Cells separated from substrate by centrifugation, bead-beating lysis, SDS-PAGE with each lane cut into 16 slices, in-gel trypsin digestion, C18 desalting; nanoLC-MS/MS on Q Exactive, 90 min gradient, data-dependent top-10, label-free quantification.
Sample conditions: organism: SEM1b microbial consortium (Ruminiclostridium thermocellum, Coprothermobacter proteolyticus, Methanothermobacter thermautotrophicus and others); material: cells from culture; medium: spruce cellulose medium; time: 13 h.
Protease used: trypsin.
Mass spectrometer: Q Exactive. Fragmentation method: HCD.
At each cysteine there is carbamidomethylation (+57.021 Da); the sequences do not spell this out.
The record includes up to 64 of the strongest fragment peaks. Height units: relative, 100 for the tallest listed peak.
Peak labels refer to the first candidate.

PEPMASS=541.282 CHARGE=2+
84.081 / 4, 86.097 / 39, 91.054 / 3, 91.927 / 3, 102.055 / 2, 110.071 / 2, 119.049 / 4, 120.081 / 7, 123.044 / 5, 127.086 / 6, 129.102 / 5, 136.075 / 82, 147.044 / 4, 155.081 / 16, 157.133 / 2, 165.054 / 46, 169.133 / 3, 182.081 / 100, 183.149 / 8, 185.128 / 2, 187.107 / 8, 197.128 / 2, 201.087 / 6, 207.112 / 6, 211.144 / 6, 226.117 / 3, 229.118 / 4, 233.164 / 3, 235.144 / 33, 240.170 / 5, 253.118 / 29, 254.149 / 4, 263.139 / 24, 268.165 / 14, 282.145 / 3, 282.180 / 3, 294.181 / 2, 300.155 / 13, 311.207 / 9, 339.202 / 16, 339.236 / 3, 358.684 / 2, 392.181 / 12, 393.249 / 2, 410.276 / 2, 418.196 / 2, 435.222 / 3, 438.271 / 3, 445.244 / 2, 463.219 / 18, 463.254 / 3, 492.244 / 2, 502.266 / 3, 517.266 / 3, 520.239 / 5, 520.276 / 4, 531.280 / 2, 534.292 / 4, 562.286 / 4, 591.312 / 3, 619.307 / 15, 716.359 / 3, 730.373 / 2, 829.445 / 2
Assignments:
| m/z | ion |
|---|---|
| 182.081 | y1 +Y |
| 253.118 | y2 +A |
| 463.254 | y4 +PL |
| 520.276 | y5 +G |
| 263.139 | b2 +YV |
| 392.181 | b3 +E |
| 463.219 | b4 +A |
| 562.286 | b5 +V |
| 619.307 | b6 +G |
| 716.359 | b7 +P |
| 829.445 | b8 +L |
| 445.244 | y4-18 |
| 235.144 | a2 |
| 435.222 | a4 |
| 534.292 | a5 |
| 591.312 | a6 |
| 127.086 | int(GP-28) |
| 155.081 | int(GP) |
| 157.133 | int(LA-28) |
| 183.149 | int(PL-28) |
| 185.128 | int(LA) |
| 201.087 | int(EA) |
| 211.144 | int(PL) |
| 229.118 | int(VE) |
| 254.149 | int(VGP) |
| 268.165 | int(GPL) |
| 282.145 | int(VEA-18) |
| 282.180 | int(PLA) |
| 300.155 | int(VEA) |
| 339.202 | int(GPLA) |
| 86.097 | L/I immonium |
| 102.055 | E immonium |
| 136.075 | Y immonium |
Best candidate: YVEAVGPLAY
Chance of being right: 0.99
Formula: C52H76N10O15; Matched intensity: 76%; Backbone bonds with an ion: 8 of 9; From protein: O-acetylhomoserine/O-acetylserine sulfhydrylase (Cthe_1842, A3DGI4); Protein positions: 251-260; Organism: Acetivibrio thermocellus; Measured neutral mass: 1080.549 Da; Cleavage: one end was not made by the enzyme